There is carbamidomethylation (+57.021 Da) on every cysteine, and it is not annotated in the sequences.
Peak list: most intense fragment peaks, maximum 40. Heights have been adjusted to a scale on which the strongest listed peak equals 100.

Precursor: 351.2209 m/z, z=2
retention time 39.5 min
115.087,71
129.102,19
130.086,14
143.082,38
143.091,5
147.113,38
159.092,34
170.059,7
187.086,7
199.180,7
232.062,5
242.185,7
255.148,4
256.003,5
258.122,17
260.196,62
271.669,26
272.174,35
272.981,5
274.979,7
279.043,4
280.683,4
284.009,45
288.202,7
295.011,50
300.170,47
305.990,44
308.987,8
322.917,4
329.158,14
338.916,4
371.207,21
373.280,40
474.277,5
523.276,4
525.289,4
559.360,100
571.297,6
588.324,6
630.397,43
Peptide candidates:
- AAWLIK, probability 90%
- AAWLLK, probability 10%
I/L variants: identical fragment masses.
Modifications: none | Formula: C35H56N8O7 | Mass error: +0.1 ppm | Explained intensity: 72% | Measured neutral mass: 700.427 Da | Stretches of unproven order: none
Peak labels, assuming the first: 147.113 is y1; 260.196 is y2; 373.280 is y3; 559.360 is y4; 630.397 is y5; 143.082 is b2; 329.158 is b3; 129.102 is y1-H2O; 130.086 is y1-NH3; 242.185 is y2-H2O; 271.669 is y4-NH3++; 115.087 is a2; 258.122 is int(AW); 272.174 is int(WL-CO); 300.170 is int(WL); 371.207 is int(AWL); 159.092 is immonium W

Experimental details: Sample: Homo sapiens. The protease used was trypsin. The spectra were recorded with HCD fragmentation.